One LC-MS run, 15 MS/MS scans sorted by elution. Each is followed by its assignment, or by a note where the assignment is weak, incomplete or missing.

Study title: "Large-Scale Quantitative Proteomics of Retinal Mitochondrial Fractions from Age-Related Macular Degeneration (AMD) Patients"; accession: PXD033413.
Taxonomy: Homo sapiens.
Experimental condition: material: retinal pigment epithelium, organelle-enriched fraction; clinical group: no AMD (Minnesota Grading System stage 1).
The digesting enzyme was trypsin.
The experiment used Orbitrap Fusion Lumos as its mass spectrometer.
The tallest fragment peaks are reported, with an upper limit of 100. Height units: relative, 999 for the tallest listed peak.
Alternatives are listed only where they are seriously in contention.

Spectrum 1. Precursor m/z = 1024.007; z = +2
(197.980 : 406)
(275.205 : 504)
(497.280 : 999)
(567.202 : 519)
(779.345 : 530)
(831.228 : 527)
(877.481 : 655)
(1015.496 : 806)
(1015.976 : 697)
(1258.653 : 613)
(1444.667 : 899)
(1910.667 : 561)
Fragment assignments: 275.205 = y(2), 497.280 = b(4), 1015.496 = precursor-NH3 2+, 1444.667 = b(12)
Candidate: RKPDYEPVENTDEAQKK
Confidence: about even
Also possible: none close

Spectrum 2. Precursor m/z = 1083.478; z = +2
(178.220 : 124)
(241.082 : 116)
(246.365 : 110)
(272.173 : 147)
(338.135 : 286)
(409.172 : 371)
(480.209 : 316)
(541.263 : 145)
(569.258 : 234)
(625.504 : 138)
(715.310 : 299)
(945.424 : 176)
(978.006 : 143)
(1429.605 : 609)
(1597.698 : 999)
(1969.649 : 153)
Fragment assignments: 338.135 = b(3)-H2O, 409.172 = b(4)-H2O, 480.209 = b(5)-H2O, 541.263 = a(6), 569.258 = b(6), 715.310 = y(14) 2+, 945.424 = y(8), 1429.605 = y(14), 1597.698 = y(16)
Candidate: EPEAAAPAPGTGGDSVC[Carbamidomethyl]GETHR
Confidence: about even
Also possible: none close

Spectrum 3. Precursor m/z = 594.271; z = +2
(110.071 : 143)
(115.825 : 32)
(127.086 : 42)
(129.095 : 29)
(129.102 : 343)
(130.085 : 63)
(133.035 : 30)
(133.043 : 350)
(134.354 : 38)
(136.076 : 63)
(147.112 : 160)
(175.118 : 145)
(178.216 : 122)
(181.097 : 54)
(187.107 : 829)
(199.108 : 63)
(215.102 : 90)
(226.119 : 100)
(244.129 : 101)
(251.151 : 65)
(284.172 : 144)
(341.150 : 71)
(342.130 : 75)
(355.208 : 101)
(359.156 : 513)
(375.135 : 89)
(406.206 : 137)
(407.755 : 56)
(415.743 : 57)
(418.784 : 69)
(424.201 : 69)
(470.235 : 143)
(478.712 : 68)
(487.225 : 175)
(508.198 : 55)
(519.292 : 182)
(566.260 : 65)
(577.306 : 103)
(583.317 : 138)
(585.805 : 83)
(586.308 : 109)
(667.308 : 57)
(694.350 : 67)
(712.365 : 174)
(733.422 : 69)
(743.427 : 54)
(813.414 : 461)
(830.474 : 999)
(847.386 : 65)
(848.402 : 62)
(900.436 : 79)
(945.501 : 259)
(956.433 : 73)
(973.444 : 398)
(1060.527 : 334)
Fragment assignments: 110.071 = H immonium, 129.102 = y(1)-H2O, 130.085 = y(1)-NH3, 133.043 = C(cam) immonium, 147.112 = y(1), 187.107 = a(2), 215.102 = b(2), 284.172 = y(2), 355.208 = y(3), 375.135 = b(3), 470.235 = y(4), 478.712 = y(8)-NH3 2+, 487.225 = y(8) 2+, 583.317 = y(5), 694.350 = y(6)-H2O, 712.365 = y(6), 813.414 = y(7), 956.433 = y(8)-NH3, 973.444 = y(8)
Candidate: DVC[Carbamidomethyl]TELDAHK
Confidence: almost certain
Also possible: none close
Organism: Homo sapiens; Order not shown by the fragments: D1-V2
Likely also present: KDDPTLLSSGR [z=2] - 175.118 = y(1), 244.129 = b(2), 359.156 = b(3), 406.206 = y(4), 519.292 = y(5), 733.422 = y(7), 830.474 = y(8), 945.501 = y(9), 1060.527 = y(10)

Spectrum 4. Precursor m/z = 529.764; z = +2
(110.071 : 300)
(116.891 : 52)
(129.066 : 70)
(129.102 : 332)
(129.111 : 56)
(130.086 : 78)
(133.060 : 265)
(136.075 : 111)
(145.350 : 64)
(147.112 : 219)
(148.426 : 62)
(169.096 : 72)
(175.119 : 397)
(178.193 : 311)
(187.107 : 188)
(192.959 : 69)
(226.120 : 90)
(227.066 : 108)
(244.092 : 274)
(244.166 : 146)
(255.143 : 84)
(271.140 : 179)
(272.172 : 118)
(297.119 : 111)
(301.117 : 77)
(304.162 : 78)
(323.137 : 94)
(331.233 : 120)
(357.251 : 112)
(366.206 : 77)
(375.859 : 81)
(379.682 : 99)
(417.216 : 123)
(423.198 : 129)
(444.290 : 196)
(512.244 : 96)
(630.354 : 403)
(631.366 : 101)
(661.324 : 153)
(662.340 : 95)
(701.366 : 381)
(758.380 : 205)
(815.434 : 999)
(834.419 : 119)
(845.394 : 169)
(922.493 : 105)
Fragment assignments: 175.119 = y(1), 227.066 = b(2)-NH3, 244.092 = b(2), 301.117 = b(3), 444.290 = y(4), 630.354 = y(6), 815.434 = y(9)
Candidate: DQGGAGEGLVR
Confidence: almost certain
Also possible: none close
Organism: Homo sapiens; Order not shown by the fragments: D1-Q2, G4-A5, G6-E7, G8-V10

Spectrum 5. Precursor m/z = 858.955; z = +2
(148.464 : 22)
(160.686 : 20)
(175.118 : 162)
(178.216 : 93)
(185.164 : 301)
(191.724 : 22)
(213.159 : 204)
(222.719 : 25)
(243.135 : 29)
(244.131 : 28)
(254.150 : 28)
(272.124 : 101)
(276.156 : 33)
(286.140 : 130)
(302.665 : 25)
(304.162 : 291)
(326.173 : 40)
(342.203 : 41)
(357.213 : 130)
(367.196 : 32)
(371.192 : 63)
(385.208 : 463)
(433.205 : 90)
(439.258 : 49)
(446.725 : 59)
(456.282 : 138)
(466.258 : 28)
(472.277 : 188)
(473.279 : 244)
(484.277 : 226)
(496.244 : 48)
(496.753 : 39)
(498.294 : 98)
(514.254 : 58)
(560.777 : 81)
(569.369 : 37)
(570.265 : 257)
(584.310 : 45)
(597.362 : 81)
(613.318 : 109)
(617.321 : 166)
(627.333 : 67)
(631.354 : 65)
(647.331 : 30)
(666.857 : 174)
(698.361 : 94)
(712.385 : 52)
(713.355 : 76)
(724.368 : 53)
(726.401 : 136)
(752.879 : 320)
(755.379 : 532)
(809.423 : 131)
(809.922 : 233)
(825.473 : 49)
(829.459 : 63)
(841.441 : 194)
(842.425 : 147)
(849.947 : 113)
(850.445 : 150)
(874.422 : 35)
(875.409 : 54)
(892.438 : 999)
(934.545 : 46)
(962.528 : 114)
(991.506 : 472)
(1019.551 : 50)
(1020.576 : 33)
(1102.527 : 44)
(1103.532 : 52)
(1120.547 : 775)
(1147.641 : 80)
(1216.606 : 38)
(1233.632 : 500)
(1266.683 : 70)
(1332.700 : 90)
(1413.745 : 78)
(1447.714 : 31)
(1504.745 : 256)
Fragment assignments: 175.118 = y(1), 185.164 = a(2), 213.159 = b(2), 243.135 = internal IE, 272.124 = internal GDV, 286.140 = internal LGD, 304.162 = y(2), 342.203 = internal VIE, 357.213 = a(4), 367.196 = b(4)-H2O, 385.208 = b(4), 433.205 = y(3), 446.725 = y(7) 2+, 456.282 = a(5), 484.277 = b(5), 560.777 = y(9) 2+, 569.369 = a(6), 570.265 = y(4), 597.362 = b(6), 617.321 = y(10) 2+, 666.857 = y(11) 2+, 698.361 = y(5), 724.368 = y(12) 2+, 726.401 = b(7), 752.879 = y(13) 2+, 755.379 = y(6), 809.423 = y(14) 2+, 809.922 = y(14) 2+ M+1, 825.473 = b(8), 849.947 = precursor-H2O 2+, 850.445 = precursor-NH3 2+, 874.422 = y(7)-H2O, 875.409 = y(7)-NH3, 892.438 = y(7), 962.528 = b(9), 991.506 = y(8), 1019.551 = b(10), 1102.527 = y(9)-H2O, 1103.532 = y(9)-NH3, 1120.547 = y(9), 1147.641 = b(11), 1216.606 = y(10)-NH3, 1233.632 = y(10), 1266.683 = b(12)-H2O, 1332.700 = y(11), 1413.745 = b(13), 1447.714 = y(12), 1504.745 = y(13)
Candidate: VLGDVIEVHGKHEER
Confidence: almost certain
Also possible: none close
Organism: Homo sapiens; Order not shown by the fragments: none

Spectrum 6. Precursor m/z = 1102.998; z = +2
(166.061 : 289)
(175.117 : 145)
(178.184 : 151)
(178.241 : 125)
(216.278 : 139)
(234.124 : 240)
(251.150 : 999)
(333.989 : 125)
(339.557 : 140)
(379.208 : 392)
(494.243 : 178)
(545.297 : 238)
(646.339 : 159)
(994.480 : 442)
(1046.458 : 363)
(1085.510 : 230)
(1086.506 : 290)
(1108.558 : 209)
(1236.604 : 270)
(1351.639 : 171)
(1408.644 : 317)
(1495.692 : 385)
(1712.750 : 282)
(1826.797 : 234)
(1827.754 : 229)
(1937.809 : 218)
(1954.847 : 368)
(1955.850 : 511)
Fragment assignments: 175.117 = y(1), 251.150 = b(2), 379.208 = b(3), 494.243 = b(4), 545.297 = y(4), 994.480 = y(9), 1046.458 = y(19) 2+, 1236.604 = y(11), 1351.639 = y(12), 1408.644 = y(13), 1495.692 = y(14), 1826.797 = y(17), 1937.809 = y(18)-NH3, 1954.847 = y(18), 1955.850 = y(18) M+1
Candidate: IHQDSESGDELSSSSTEQIR
Confidence: almost certain
Also possible: none close
Organism: Homo sapiens; Order not shown by the fragments: S5-E6, E10-L11, S12-T16, E17-I19

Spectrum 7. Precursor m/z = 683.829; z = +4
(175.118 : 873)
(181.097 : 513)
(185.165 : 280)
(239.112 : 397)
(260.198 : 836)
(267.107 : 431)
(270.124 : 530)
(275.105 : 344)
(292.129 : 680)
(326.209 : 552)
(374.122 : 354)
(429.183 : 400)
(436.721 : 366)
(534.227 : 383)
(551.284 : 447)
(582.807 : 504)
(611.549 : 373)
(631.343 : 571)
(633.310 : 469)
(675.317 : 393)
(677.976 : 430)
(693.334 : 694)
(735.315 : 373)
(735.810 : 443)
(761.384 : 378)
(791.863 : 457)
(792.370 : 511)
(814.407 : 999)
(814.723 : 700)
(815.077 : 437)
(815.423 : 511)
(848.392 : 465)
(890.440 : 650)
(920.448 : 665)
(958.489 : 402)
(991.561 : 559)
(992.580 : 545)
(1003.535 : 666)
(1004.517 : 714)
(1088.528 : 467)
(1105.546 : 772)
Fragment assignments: 260.198 = y(2), 275.105 = b(2)-NH3, 292.129 = b(2), 374.122 = internal DEE, 429.183 = b(3), 436.721 = y(7)-H2O 2+, 633.310 = y(5), 735.315 = b(12) 2+, 735.810 = b(12) 2+ M+1, 791.863 = b(13) 2+, 792.370 = b(13) 2+ M+1, 814.407 = y(20) 3+, 815.423 = y(13) 2+, 890.440 = y(7), 958.489 = y(16) 2+, 1003.535 = y(8)
Candidate: YQHEQMNATHTQLFLEKDEEIK
Confidence: highly likely
Also possible: none close
Organism: Homo sapiens; Order not shown by the fragments: Y1-Q2, E4-M6, N7-T9, H10-Q12, E16-K17, D18-E20, I21-K22

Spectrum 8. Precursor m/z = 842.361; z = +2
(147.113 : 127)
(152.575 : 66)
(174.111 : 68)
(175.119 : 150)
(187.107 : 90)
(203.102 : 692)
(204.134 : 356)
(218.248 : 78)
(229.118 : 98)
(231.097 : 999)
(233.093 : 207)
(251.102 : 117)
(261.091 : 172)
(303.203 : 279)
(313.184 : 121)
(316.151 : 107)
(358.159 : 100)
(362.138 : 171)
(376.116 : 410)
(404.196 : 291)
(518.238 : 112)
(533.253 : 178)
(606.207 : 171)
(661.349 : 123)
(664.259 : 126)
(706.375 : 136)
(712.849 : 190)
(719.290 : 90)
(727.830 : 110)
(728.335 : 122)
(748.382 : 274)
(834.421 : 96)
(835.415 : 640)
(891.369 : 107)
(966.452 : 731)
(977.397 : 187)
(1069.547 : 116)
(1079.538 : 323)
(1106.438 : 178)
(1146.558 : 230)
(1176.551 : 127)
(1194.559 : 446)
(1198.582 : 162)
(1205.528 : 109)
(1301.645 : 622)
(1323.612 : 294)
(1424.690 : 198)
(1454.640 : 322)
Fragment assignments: 147.113 = y(1), 233.093 = b(2)-H2O, 251.102 = b(2), 404.196 = y(3), 518.238 = y(4), 977.397 = y(9), 1106.438 = y(10)
Candidate: YSLDVESGDEANPC[Carbamidomethyl]K
Confidence: highly likely
Also possible: none close
Organism: Homo sapiens; Order not shown by the fragments: Y1-S2, L3-V5, S7-A11, P13-C14
Likely also present: TEMEDLMSSKDDVGK [z=2] - 204.134 = y(2), 231.097 = b(2), 303.203 = y(3), 362.138 = b(3), 533.253 = y(5), 606.207 = b(5), 661.349 = y(6), 719.290 = b(6), 748.382 = y(7), 835.415 = y(8), 966.452 = y(9), 1079.538 = y(10), 1194.559 = y(11), 1323.612 = y(12), 1454.640 = y(13)

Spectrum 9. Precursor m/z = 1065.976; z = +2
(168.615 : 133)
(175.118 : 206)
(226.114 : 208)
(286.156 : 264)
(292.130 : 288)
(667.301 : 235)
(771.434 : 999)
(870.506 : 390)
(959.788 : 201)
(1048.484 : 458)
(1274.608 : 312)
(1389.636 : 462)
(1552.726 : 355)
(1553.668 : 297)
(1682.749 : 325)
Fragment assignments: 175.118 = y(1), 292.130 = internal YQ, 771.434 = y(6), 870.506 = y(7), 1274.608 = y(11), 1389.636 = y(12), 1552.726 = y(13)
Candidate: SAYQEYDSDSDVPEELKR
Confidence: highly likely
Also possible: none close
Organism: Homo sapiens; Order not shown by the fragments: S1-E5, S8-D11, P13-K17

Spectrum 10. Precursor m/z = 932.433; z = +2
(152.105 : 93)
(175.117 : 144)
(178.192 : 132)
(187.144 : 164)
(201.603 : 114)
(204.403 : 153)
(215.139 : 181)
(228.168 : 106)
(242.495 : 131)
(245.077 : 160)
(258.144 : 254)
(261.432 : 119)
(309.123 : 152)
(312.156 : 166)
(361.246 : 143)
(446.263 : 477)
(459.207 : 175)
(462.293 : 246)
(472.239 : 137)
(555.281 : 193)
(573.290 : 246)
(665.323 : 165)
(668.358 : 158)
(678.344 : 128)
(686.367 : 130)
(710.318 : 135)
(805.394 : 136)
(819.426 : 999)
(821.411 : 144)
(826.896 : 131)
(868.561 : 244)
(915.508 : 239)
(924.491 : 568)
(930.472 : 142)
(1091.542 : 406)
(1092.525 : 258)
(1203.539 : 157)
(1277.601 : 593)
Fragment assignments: 187.144 = a(2), 215.139 = b(2), 245.077 = internal DE, 258.144 = y(2)-H2O, 312.156 = b(3)-H2O, 446.263 = y(4), 459.207 = b(4), 819.426 = y(7), 1091.542 = y(10), 1203.539 = y(11)-NH3, 1277.601 = y(12)
Candidate: LTDEQGEGSQPFEGLEK
Confidence: highly likely
Also possible: none close
Organism: Homo sapiens; Order not shown by the fragments: L1-T2, D3-E4, G6-E7, G8-Q10, P11-E13, G14-K17

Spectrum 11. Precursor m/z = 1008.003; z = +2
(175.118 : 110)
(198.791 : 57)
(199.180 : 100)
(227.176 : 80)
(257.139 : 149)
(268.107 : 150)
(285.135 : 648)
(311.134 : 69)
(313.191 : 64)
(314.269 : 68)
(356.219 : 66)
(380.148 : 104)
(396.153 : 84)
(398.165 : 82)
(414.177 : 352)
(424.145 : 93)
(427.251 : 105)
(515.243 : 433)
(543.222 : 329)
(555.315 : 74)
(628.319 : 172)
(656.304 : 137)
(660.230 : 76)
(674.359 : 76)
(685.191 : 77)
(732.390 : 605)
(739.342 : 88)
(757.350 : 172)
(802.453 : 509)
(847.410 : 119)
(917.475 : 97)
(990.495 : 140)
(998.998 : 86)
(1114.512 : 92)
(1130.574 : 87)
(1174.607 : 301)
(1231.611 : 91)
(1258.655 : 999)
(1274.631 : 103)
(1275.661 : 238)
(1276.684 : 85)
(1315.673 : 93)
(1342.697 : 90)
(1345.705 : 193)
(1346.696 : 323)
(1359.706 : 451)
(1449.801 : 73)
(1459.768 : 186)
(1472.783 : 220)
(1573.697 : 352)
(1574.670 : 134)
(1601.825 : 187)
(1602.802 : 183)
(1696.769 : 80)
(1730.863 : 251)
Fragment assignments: 257.139 = a(2), 285.135 = b(2), 396.153 = internal HEE, 414.177 = b(3), 543.222 = b(4), 656.304 = b(5), 739.342 = b(6)-H2O, 757.350 = b(6), 802.453 = y(7), 917.475 = y(8), 998.998 = precursor-H2O 2+, 1258.655 = y(11), 1359.706 = y(12), 1472.783 = y(13), 1601.825 = y(14), 1730.863 = y(15)
Candidate: FHEEITPMLDGITNNRK
Confidence: highly likely
Also possible: none close
Organism: Homo sapiens; Order not shown by the fragments: F1-H2, P7-L9, G11-K17
Likely also present: LLEAQIATGGVIDPVHSHR [z=2] - 175.118 = y(1), 227.176 = b(2), 356.219 = b(3), 427.251 = b(4), 555.315 = b(5), 732.390 = y(6)

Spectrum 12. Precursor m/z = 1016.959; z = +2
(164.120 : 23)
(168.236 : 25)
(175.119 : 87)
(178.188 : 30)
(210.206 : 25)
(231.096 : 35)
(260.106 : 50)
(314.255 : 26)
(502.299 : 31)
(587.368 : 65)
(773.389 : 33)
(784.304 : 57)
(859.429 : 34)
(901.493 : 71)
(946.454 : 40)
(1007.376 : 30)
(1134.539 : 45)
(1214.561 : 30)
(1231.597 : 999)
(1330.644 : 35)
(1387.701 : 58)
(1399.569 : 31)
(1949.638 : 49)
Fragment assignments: 175.119 = y(1), 231.096 = internal TE, 502.299 = y(4), 784.304 = b(8)-H2O, 859.429 = y(7), 946.454 = y(8), 1134.539 = y(10), 1214.561 = y(11)-NH3, 1231.597 = y(11), 1330.644 = y(12), 1387.701 = y(13)
Candidate: GNTEEDGVPSTSPMEVLDR
Confidence: highly likely
Also possible: none close
Organism: Homo sapiens; Order not shown by the fragments: G1-D6, S10-T11, P13-E15, V16-D18

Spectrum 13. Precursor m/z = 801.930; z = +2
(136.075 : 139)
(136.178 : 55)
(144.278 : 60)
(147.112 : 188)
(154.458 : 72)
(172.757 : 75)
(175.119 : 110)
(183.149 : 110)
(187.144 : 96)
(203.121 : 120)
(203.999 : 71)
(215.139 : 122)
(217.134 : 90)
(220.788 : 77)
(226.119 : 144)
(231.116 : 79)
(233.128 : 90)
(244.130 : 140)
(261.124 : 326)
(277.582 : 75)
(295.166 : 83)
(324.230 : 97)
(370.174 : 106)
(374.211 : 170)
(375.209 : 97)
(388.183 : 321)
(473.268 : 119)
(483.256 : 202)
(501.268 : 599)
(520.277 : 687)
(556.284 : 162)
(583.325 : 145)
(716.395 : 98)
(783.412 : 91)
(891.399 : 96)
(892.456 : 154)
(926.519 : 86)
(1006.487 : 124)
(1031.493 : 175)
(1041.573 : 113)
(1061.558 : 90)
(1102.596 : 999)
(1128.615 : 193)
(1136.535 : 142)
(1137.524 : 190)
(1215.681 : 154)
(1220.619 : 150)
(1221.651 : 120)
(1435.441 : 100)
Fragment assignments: 147.112 = y(1), 244.130 = internal DK, 324.230 = internal IPL, 370.174 = b(4)-H2O, 388.183 = b(4), 473.268 = a(5), 483.256 = b(5)-H2O, 501.268 = b(5), 520.277 = y(4), 583.325 = internal PLLC[Carbamidomethyl]V, 892.456 = y(7), 1102.596 = y(9), 1215.681 = y(10)
Candidate: SGDKIPLLC[Carbamidomethyl]VPFEK
Confidence: highly likely
Also possible: none close
Organism: Homo sapiens; Order not shown by the fragments: S1-K4, P6-L7, L8-V10, P11-E13

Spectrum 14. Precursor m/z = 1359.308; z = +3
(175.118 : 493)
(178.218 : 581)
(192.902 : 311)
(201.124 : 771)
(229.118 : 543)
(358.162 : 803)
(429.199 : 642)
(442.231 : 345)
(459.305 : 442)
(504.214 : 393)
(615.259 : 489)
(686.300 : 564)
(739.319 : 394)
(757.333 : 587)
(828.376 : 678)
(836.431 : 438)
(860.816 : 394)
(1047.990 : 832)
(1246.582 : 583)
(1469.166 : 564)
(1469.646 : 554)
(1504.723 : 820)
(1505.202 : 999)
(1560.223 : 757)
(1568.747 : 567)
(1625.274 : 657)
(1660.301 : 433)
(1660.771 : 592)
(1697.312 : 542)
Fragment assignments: 175.118 = y(1), 201.124 = a(2), 229.118 = b(2), 358.162 = b(3), 429.199 = b(4), 459.305 = y(4), 615.259 = b(6), 686.300 = b(7), 739.319 = b(8)-H2O, 757.333 = b(8), 828.376 = b(9), 1047.990 = y(17) 2+, 1246.582 = y(10), 1660.301 = y(29) 2+
Candidate: DLEAADAAALQAGNGEEEILPHC[Carbamidomethyl]NLQVFTYTC[Carbamidomethyl]DVGKR
Confidence: highly likely
Also possible: none close
Organism: Homo sapiens; Order not shown by the fragments: D1-L2, A5-D6, L10-L20, P21-V27, F28-D33, V34-K36

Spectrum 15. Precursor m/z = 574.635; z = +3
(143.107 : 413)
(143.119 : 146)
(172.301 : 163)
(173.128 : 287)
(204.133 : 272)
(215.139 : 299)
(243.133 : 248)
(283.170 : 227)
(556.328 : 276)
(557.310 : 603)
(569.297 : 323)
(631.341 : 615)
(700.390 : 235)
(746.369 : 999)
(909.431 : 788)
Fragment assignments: 204.133 = y(2), 215.139 = internal IE-CO, 243.133 = internal IE, 631.341 = y(6), 700.390 = b(7), 746.369 = y(7), 909.431 = y(8)
Candidate: SGIEILSLYDAENLGK
Confidence: highly likely
Also possible: none close
Organism: Homo sapiens; Order not shown by the fragments: S1-S7, A11-L14, G15-K16